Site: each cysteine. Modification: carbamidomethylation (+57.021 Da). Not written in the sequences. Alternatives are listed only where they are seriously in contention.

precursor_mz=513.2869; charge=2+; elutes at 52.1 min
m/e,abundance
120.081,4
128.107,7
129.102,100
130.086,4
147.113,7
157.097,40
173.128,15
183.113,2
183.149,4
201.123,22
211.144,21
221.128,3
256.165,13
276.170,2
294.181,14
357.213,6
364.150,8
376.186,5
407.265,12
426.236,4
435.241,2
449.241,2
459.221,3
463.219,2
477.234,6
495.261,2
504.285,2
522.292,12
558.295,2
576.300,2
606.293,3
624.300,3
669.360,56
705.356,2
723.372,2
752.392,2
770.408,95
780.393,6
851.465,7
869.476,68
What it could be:
#1 GVVTFDLFK | 99%
Molecular formula: C50H76N10O13; Theoretical neutral mass: 1024.5593 Da; Precursor mass error: -0.1 ppm; Intensity explained: 89%; Bond coverage: 7 of 8; Species: Homo sapiens; Precursor neutral mass: 1024.559 Da
Peak annotations:
120.081 → immonium F
129.102 → a2
130.086 → y1-NH3
147.113 → y1
157.097 → b2
173.128 → internal-VT-CO
183.113 → internal-VT-H2O
201.123 → internal-VT
256.165 → b3
276.170 → y2-H2O
294.181 → y2
357.213 → b4
364.150 → internal-TFD
376.186 → internal-FDL
407.265 → y3
426.236 → y7-H2O²⁺
435.241 → y7²⁺
463.219 → internal-VTFD
477.234 → internal-TFDL
504.285 → b5
522.292 → y4
669.360 → y5
752.392 → y6-H2O
770.408 → y6
851.465 → y7-H2O
869.476 → y7

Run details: The sample is from Homo sapiens. Fragmentation was done with HCD.